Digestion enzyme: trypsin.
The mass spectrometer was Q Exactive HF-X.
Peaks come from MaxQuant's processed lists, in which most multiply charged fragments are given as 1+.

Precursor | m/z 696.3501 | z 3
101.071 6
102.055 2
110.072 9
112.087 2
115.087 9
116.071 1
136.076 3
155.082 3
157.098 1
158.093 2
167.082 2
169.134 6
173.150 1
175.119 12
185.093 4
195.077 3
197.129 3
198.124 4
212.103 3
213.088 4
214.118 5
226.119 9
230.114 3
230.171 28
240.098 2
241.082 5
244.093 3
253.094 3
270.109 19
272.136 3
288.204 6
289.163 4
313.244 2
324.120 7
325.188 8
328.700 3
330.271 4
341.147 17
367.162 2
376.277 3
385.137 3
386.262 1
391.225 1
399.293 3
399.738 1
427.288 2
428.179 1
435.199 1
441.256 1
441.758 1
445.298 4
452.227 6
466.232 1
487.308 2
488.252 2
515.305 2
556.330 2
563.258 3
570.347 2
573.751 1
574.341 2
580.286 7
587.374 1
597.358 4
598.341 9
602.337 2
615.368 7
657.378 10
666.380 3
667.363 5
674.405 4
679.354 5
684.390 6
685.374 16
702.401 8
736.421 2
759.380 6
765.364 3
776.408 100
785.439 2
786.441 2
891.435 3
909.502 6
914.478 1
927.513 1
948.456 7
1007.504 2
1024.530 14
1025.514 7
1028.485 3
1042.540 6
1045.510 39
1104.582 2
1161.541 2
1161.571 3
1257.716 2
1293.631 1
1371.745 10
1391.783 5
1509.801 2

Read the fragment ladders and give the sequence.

With a charge of 3+, the precursor at m/z 696.3501 amounts to 2086.028 Da as a neutral molecule.

The y series goes from the C-terminus, and its starting value is water plus a proton (19.018):
y1 175.119: +156.101 = R
y2 289.163: +114.044 = N
y3 452.227: +163.064 = Y
y4 580.286: +128.059 = Q
y5 679.354: +99.068 = V
y6 776.408: +97.054 = P
y7 891.435: +115.027 = D
y8 948.456: +57.021 = G
y9 1045.510: +97.054 = P
What remains between the final y ion and the whole peptide (MH+)? 1041.53 = an open gap

b series | from N-terminus | start H+ (1.007):
b(n) 615.368: +614.361 = an open gap
b(n) 702.401: +87.033 = S
b(n) 927.513: +225.112 = a gap consistent with P + Q
b(n) 1042.540: +115.027 = D

Sequence with mass gaps: [gap 614.361]S[gap 225.112]DPGDPVQYNR.

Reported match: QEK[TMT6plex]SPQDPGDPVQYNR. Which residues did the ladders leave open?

614.361 = QEK[TMT6plex] (calculated 614.359)
225.112 = PQ (calculated 225.111)
Total: 2086.028 Da calculated, 2086.028 Da from the precursor.

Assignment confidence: very high
Peak identities:
mz,ion
101.071,a(1)
102.055,imm E
112.087,imm R-NH3
136.076,imm Y
155.082,int PG
157.098,int SP-CO
158.093,y(1)-NH3
167.082,int SP-H2O
169.134,int PV-CO
175.119,y(1)
185.093,int SP
197.129,int PV
198.124,int PQ-CO
213.088,int DP
226.119,int PQ
230.114,a(2)
230.171,cleaved tag
240.098,b(2)-H2O
241.082,b(2)-NH3
244.093,int QD
270.109,int DPG
272.136,y(2)-NH3
289.163,y(2)
325.188,int PVQ
341.147,int PQD
367.162,int PGDP
385.137,int DPGD
391.225,b(5)-H2O 2+
427.288,int K[TMT6plex]S-H2O
428.179,int SPQD
435.199,y(3)-NH3
445.298,int K[TMT6plex]S
452.227,y(3)
466.232,int PGDPV
487.308,int EK[TMT6plex]
488.252,int PVQY
556.330,int EK[TMT6plex]S-H2O
563.258,y(4)-NH3
574.341,int EK[TMT6plex]S
580.286,y(4)
587.374,a(3)
597.358,b(3)-H2O
598.341,b(3)-NH3
615.368,b(3)
674.405,a(4)
679.354,y(5)
684.390,b(4)-H2O
685.374,b(4)-NH3
702.401,b(4)
759.380,y(6)-NH3
776.408,y(6)
891.435,y(7)
909.502,b(6)-H2O
927.513,b(6)
948.456,y(8)
1024.530,b(7)-H2O
1025.514,b(7)-NH3
1028.485,y(9)-NH3
1042.540,b(7)
1045.510,y(9)
1293.631,b(10)-H2O